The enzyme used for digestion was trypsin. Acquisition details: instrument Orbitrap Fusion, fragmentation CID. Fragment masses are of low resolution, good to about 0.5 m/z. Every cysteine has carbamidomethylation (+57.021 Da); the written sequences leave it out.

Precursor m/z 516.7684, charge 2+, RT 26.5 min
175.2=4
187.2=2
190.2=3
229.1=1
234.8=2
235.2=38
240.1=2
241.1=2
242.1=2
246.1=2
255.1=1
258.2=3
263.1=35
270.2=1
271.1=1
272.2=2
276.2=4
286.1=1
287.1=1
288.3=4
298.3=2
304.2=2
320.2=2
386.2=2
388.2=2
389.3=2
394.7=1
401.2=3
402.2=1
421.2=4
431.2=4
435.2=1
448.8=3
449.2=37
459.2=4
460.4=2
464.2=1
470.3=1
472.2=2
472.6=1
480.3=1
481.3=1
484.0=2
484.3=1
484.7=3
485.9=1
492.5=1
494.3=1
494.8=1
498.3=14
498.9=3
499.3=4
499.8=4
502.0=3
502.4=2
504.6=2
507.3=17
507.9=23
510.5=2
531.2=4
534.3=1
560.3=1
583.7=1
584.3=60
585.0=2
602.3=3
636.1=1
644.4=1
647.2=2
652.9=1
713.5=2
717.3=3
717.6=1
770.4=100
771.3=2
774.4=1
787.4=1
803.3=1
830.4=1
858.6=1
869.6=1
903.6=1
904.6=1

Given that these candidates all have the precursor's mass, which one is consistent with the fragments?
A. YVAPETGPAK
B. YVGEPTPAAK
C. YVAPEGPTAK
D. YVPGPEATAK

Selected: B, YVGEPTPAAK. Match counts for b and y ions: 7 for A, 10 for B, 7 for C and 4 for D.

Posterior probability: 99%
Explained peaks: y8+ 770.4, y6+ 584.3, a2+ 235.2, b4+ 449.2, b2+ 263.1, precursor-H2O++ 507.9, b4-H2O+ 431.2, a4+ 421.2, b3+ 320.2, y4+ 386.2, y8+ M+1 771.3, y3-NH3+ 272.2